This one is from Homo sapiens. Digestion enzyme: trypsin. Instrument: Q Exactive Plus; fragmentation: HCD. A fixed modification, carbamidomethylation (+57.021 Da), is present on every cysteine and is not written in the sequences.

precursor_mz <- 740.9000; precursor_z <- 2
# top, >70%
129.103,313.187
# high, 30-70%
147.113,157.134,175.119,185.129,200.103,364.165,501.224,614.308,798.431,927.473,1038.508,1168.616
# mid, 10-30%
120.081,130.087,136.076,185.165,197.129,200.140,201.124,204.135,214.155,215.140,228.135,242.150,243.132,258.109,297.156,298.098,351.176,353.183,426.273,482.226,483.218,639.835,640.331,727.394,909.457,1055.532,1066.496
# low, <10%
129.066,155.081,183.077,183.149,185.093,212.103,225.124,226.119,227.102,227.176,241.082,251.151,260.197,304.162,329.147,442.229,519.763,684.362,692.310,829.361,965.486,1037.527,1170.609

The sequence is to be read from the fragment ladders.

Since the precursor at m/z 740.9000 has charge 2+, its neutral mass is 1479.785 Da.

The y ions, taken from the C-terminus, build up from water plus a proton (19.018):
y1 147.113: +128.095 = K
y2 204.135: +57.022 = G
y3 364.165: +160.030 = C(+57.02)
y4 501.224: +137.059 = H
y5 614.308: +113.084 = L/I
y6 727.394: +113.086 = L/I
y7 798.431: +71.037 = A
y8 927.473: +129.042 = E
y9 1055.532: +128.059 = Q
y10 1168.616: +113.084 = L/I
From the final y ion to the whole peptide (MH+): 312.18 = an open gap

b ions read from the N-terminal end; the starting point is a proton (1.007):
b2 185.129: +184.122 = possibly A + L/I
b3 313.187: +128.058 = Q
b4 426.273: +113.086 = L/I

That gives <gap 184.122>QLQEALLHCGK; these steps do not settle the rest. Mass does not tell L from I, so L stands for either.

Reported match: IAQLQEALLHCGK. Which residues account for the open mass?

Gap 184.122 -> IA (184.121)
The whole peptide comes to 1479.787 Da, against 1479.785 measured.

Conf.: near certain
Labelled peaks:
- 129.103: y_1-H2O
- 130.087: y_1-NH3
- 147.113: y_1
- 157.134: a_2
- 185.129: b_2
- 200.103: int. AQ
- 204.135: y_2
- 214.155: int. QL-CO
- 227.176: int. LL
- 242.150: int. QL
- 251.151: int. LH
- 258.109: int. QE
- 298.098: int. HC
- 313.187: b_3
- 329.147: int. QEA
- 364.165: y_3
- 426.273: b_4
- 442.229: int. LQEA
- 501.224: y_4
- 614.308: y_5
- 639.835: y_11-H2O++
- 640.331: y_11-NH3++
- 684.362: y_12++
- 727.394: y_6
- 798.431: y_7
- 909.457: y_8-H2O
- 927.473: y_8
- 1037.527: y_9-H2O
- 1038.508: y_9-NH3
- 1055.532: y_9
- 1168.616: y_10